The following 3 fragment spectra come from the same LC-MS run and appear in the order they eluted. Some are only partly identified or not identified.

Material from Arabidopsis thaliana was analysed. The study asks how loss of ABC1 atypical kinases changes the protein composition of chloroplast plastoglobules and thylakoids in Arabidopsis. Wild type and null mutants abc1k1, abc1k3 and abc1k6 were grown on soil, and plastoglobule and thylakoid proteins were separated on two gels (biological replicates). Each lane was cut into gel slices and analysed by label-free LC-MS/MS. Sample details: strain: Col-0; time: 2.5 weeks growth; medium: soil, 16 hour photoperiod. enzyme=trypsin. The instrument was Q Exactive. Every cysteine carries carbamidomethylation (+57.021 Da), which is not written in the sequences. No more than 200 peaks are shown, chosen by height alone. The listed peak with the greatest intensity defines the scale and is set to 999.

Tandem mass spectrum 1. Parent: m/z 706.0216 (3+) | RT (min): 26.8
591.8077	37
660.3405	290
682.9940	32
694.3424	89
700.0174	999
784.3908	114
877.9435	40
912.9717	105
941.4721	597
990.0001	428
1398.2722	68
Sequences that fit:
* HPGASVGTVEKEYRDEVSR, tentative, 60%
* another sequence or form, tentative, 40%
Peak assignments:
precursor-H2O+++ 700.0174
y(13)++ 784.3908
y(16)++ 912.9717
y(17)++ 941.4721
y(18)++ 990.0001

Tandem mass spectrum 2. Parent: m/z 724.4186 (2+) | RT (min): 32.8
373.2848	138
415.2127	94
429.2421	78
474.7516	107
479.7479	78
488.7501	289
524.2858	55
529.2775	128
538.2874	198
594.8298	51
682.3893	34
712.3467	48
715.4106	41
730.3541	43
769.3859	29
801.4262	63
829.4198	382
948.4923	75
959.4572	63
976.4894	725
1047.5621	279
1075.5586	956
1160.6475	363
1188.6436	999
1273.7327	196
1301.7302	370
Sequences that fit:
* ISRGDGGSVFVLIK, firm, 99%
Peak assignments:
y(3) 373.2848
b(9)++ 415.2127
b(10)-H2O++ 479.7479
b(10)++ 488.7501
b(5) 529.2775
b(11)++ 538.2874
b(12)++ 594.8298
b(8)-H2O 712.3467
precursor-H2O++ 715.4106
b(8) 730.3541
a(9) 801.4262
b(9) 829.4198
a(10) 948.4923
b(10)-NH3 959.4572
b(10) 976.4894
a(11) 1047.5621
b(11) 1075.5586
a(12) 1160.6475
b(12) 1188.6436
a(13) 1273.7327
b(13) 1301.7302

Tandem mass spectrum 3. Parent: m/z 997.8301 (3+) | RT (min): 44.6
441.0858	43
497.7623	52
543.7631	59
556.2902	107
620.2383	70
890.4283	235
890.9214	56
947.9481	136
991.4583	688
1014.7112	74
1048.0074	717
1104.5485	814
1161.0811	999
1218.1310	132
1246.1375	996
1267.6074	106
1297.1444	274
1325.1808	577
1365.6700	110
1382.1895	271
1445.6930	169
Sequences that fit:
* NNNGTGLLLLSDVFGFQDSATRDFAYR, good, 90%
Peak assignments:
y(9)++ 543.7631
y(4) 556.2902
y(15)++ 890.4283
y(16)++ 947.9481
y(17)++ 991.4583
y(18)++ 1048.0074
y(19)++ 1104.5485
b(22)++ 1161.0811
y(22)++ 1246.1375
y(24)++ 1325.1808
y(25)++ 1382.1895